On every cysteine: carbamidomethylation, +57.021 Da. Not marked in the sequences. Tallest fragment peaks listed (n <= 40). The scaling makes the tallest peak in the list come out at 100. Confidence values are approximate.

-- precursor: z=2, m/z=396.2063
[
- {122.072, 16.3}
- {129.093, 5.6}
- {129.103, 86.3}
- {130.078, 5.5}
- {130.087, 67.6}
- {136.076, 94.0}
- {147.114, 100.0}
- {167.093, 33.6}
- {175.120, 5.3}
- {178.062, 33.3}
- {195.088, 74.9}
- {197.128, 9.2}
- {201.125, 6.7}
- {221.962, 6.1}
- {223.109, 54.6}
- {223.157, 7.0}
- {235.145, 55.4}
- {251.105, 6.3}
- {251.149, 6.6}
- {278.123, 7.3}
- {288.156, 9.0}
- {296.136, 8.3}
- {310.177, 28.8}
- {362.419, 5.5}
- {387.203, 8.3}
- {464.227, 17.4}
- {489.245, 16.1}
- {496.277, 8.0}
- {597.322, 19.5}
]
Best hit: GHTVSYK, 95%
PTMs: none
Chemical formula: C35H54N10O11
Monoisotopic mass: 790.3974 Da
Precursor mass error: +0.9 ppm
Backbone bonds with an ion: 4 of 6
Residues the ladder does not order: G1-H2, V4-S5
Labelled peaks:
129.103,y1-H2O
130.087,y1-NH3
136.076,imm. Y
147.114,y1
167.093,a2
195.088,b2
201.125,internal TV
223.109,internal SY-CO
251.105,internal SY
278.123,b3-H2O
288.156,internal TVS
296.136,b3
310.177,y2
387.203,p-H2O(2+)
464.227,b5-H2O
496.277,y4
597.322,y5

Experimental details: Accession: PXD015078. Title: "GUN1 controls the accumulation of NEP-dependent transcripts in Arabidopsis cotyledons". The sample was sourced from Arabidopsis thaliana. Sample details: strain: Col-0; genotype: wild type; material: seedlings (cotyledons); treatment: none (no lincomycin); time: 6 days after sowing; extract: soluble protein fraction. Digestion of the proteins employed trypsin. The instrument was Q Exactive.